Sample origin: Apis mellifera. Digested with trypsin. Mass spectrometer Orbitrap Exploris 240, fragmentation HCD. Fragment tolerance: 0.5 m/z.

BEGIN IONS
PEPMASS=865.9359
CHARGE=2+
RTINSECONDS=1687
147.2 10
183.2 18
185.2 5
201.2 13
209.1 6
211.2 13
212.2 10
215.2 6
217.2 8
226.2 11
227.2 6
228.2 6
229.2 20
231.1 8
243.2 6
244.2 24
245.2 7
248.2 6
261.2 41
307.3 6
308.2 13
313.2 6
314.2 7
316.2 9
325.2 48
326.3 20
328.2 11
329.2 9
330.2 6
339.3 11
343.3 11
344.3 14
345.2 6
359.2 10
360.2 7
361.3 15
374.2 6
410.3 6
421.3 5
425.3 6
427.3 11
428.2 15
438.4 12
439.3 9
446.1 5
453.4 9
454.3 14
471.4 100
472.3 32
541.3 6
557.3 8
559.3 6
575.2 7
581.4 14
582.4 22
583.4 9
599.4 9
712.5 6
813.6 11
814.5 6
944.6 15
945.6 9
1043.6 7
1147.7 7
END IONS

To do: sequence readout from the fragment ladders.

With m/z 865.9359 and charge 2+, the precursor has a neutral mass of 1729.857 Da.

Reading the y ions from the C-terminus, with water plus a proton (19.018) as the start:
y1 147.2: +128.2 = K/Q
y2 261.2: +114.0 = N
y3 374.2: +113.0 = L/I
y4 471.4: +97.2 = P
y5 599.4: +128.0 = K/Q
y6 712.5: +113.1 = L/I
y7 813.6: +101.1 = T
y8 944.6: +131.0 = M
y9 1043.6: +99.0 = V
How far from the last y ion to MH+? 687.3 = an unread stretch

From a start of one proton (1.007), the b ions read from the N-terminal end:
b2 229.2: +228.2 = a mass that would fit D + L/I, or E + V, or M + P, or N + N
b3 344.3: +115.1 = D
b5 559.3: +215.0 = a mass that would fit K/Q + S, or N + T

Between the cleavages of b 559.3 and y 1043.6, by the precursor mass: 129.0 = E

Putting the steps together: (228.2 Da)D(215.0 Da)EVMTL(K/Q)PLN(K/Q). This is not a full sequence. Read L as L or I.

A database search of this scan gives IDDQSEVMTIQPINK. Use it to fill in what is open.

ID accounts for the 228.2 gap (calc. 228.111).
QS accounts for the 215.0 gap (calc. 215.091).
The peptide's calculated mass is 1729.856 Da.

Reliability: 99%
Fragment ions:
y(1) +K	147.2
y(2) +N	261.2
y(3) +I	374.2
y(4) +P	471.4
y(5) +Q	599.4
y(6) +I	712.5
y(7) +T	813.6
y(8) +M	944.6
y(9) +V	1043.6
b(2) +ID	229.2
b(3) +D	344.3
b(5) +QS	559.3
y(2)-H2O	243.2
y(2)-NH3	244.2
y(4)-H2O	453.4
y(5)-H2O	581.4
y(5)-NH3	582.4
b(2)-H2O	211.2
b(4)-H2O	454.3
b(5)-H2O	541.3
a(2)	201.2
a(3)	316.2
y(5)-NH3 M+1	583.4
y(7) M+1	814.5
y(8) M+1	945.6